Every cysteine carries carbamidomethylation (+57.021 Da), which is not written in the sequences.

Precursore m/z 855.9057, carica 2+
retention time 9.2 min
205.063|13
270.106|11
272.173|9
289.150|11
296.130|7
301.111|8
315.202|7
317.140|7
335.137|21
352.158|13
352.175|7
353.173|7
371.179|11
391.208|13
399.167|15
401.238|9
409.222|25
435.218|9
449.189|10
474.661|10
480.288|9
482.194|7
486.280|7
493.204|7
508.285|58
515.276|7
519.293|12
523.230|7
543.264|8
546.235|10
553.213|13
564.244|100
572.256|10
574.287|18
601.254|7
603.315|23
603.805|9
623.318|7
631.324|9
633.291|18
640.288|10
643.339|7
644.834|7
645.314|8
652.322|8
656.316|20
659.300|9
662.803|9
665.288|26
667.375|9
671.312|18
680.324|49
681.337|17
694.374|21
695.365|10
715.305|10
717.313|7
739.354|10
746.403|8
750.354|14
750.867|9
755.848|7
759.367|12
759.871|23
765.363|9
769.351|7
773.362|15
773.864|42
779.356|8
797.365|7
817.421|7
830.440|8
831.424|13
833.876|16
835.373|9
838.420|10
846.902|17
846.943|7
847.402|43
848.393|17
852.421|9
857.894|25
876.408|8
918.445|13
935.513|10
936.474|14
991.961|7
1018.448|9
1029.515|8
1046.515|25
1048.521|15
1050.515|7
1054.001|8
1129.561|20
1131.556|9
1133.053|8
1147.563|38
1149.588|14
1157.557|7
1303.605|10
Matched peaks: y4 (564.244); y5 (665.288); b3 (296.130); b4 (409.222); b5 (508.285); b6 (694.374); b7 (831.424); b8 (918.445); b9 (1046.515); b10 (1147.563); b10++ (574.287); b12++ (680.324); b13++ (773.362); y3-H2O (449.189); y4-H2O (546.235); y12-NH3++ (750.354); b4-H2O (391.208); b10-H2O (1129.561); b12-H2O++ (671.312); a5 (480.288); precursor-H2O++ (846.902); precursor-NH3++ (847.402); int(PDW) (399.167)
Call: GHTLVWHSQTPDWF (confidence 0.99)
Modifications: none | Formula: C81H107N21O21 | Calculated mass: 1709.7950 Da | Bond coverage: 10 of 13 | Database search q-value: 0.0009 | Protein match: Beta-xylanase (Cthe_1838, A3DGI0) | Position in protein: 288-301 | Organism: Acetivibrio thermocellus | Specificity: one end was not made by the enzyme | Stretches of unproven order: G1-T3, P11-D12

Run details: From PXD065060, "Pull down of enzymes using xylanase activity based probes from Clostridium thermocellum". The sample comes from Acetivibrio thermocellus DSM 2360. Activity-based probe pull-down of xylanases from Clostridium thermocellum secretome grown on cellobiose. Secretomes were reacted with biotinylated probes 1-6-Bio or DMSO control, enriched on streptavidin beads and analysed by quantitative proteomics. The peptides result from digestion with trypsin. Instrument used: timsTOF HT.